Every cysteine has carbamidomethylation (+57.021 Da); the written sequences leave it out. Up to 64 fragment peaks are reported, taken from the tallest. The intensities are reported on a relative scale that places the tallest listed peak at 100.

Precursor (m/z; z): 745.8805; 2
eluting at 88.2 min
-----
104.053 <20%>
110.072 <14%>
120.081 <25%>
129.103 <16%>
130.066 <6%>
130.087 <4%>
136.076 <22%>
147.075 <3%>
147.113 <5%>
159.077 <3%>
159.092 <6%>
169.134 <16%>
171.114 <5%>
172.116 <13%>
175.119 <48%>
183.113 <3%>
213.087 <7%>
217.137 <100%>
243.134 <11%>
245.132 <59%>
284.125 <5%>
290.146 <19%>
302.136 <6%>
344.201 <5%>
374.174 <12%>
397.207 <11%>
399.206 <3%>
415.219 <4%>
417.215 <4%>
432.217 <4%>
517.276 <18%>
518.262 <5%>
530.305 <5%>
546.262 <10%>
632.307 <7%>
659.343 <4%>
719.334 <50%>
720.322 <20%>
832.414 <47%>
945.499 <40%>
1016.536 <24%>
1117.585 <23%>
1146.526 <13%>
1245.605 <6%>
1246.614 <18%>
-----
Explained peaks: 175.119: y1 +R, 290.146: y2 +D, 517.276: y4 +LN, 719.334: y6 +SD, 832.414: y7 +L, 945.499: y8 +L, 1016.536: y9 +A, 1117.585: y10 +T, 245.132: b2 +ML, 374.174: b3 +E, 546.262: b5 +TA, 659.343: b6 +L, 217.137: a2, 518.262: a5, 243.134: int. LE, 284.125: int. ETA-H2O, 302.136: int. ETA, 415.219: int. LETA, 104.053: imm M
Interpretation: MLETALLSDLNDR
Certainty: 0.99
Next best: n/a
Calculated monoisotopic mass: 1489.7446 Da | Precursor mass error: +1.2 ppm | Share of listed intensity explained: 67% | Bond coverage: 9 of 12 | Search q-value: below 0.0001 | Protein match: Heat-inducible transcription repressor HrcA (hrcA, A1AXY2) | Protein's organism: Paracoccus denitrificans | Residues whose order the peaks leave open: M1-L2, S8-D9, L10-N11

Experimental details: organism=Paracoccus denitrificans PD1222. Experimental condition: strain: PD1222; material: cells; time: mid-exponential phase; extract: SDS lysate, tryptic peptides (SP3). Proteolytic enzyme: trypsin. These spectra were measured on Q Exactive.